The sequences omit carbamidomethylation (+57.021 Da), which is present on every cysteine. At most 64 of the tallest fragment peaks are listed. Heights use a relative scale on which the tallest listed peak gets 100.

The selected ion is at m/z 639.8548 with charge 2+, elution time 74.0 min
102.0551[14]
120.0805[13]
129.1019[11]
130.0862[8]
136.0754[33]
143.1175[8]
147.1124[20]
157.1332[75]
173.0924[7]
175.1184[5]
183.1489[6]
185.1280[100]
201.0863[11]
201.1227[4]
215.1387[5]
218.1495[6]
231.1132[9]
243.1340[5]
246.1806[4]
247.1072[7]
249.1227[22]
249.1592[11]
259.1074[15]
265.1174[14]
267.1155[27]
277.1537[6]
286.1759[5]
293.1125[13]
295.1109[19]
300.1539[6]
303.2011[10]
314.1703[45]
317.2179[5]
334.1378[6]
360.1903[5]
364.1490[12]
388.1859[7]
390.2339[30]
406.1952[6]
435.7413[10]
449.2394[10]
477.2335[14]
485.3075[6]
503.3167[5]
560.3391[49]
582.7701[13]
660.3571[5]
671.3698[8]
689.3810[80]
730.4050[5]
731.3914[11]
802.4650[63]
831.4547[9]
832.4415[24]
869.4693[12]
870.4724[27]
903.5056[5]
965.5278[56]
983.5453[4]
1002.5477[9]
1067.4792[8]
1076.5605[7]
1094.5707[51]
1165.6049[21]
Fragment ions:
147.1124 → y1 +K
246.1806 → y2 +V
303.2011 → y3 +G
390.2339 → y4 +S
503.3167 → y5 +I
560.3391 → y6 +G
689.3810 → y7 +E
802.4650 → y8 +I
965.5278 → y9 +Y
1094.5707 → y10 +E
1165.6049 → y11 +A
185.1280 → b2 +LA
314.1703 → b3 +E
477.2335 → b4 +Y
129.1019 → y1-18
130.0862 → y1-17
485.3075 → y5-18
671.3698 → y7-18
1076.5605 → y10-18
157.1332 → a2
286.1759 → a3
449.2394 → a4
173.0924 → int. AE-28
201.0863 → int. AE
201.1227 → int. IS
215.1387 → int. IE-28
243.1340 → int. IE
249.1592 → int. YI-28
265.1174 → int. EY-28
277.1537 → int. YI
293.1125 → int. EY
300.1539 → int. IEG
364.1490 → int. AEY
388.1859 → int. EYI-18
406.1952 → int. EYI
102.0551 → immonium E
136.0754 → immonium Y
Candidate: LAEYIEGISGVK
Confidence: 0.90
Theoretical neutral mass: 1277.6867 Da
Mass error: +6.5 ppm
Intensity explained: 74%
Bond coverage: 11 of 11
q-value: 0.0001
Observed mass: 1277.695 Da
Order not shown by the fragments: none

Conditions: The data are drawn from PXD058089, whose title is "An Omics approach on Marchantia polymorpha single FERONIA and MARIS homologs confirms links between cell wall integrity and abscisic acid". The material is from Marchantia polymorpha. Conditions of this sample: run type: fraction series; material: thallus with rhizoids; pooled conditions: Tak-1, Tak-2, Mpfer-1, Mpmri-1; extract: strong cation exchange fractionation; fraction: SCX fraction 5. The sample was digested using trypsin. Instrument: Q Exactive Plus, HCD.